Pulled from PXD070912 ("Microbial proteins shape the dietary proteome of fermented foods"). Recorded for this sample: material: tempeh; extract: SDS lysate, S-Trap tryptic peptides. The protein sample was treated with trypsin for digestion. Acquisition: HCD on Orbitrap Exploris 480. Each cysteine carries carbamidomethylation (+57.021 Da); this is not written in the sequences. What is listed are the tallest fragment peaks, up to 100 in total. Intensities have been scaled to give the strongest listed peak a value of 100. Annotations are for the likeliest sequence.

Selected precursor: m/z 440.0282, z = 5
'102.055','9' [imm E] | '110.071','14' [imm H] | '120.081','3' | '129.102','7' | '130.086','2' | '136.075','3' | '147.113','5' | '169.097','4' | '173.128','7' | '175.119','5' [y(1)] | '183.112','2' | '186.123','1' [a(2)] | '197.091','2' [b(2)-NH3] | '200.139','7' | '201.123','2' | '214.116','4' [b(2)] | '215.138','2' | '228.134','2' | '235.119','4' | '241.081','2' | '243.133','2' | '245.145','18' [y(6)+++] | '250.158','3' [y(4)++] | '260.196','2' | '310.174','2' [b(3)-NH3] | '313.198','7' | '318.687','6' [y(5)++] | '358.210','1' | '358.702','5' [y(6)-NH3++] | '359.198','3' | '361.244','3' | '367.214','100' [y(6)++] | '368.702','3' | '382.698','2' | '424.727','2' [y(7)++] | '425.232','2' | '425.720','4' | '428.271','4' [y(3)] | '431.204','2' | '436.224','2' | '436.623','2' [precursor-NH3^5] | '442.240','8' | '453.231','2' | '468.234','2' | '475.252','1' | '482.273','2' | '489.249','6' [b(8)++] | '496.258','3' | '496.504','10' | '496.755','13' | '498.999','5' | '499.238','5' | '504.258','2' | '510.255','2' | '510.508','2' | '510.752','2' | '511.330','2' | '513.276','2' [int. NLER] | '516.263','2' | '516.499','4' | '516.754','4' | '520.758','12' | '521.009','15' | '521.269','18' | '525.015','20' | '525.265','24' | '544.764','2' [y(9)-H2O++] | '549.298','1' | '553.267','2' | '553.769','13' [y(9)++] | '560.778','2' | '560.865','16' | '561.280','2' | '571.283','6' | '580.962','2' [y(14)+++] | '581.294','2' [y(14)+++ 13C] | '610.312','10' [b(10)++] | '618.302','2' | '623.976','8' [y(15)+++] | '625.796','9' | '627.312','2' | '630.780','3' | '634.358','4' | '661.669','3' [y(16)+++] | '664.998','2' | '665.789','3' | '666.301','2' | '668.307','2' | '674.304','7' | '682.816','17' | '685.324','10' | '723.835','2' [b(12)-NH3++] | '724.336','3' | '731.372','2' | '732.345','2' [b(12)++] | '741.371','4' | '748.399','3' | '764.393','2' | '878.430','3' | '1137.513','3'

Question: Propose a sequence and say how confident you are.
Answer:
- VNLERPMHLEEDPHAPRR, probability 99%

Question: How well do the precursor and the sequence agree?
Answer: theoretical_mz=440.0276; error=+1.3 ppm.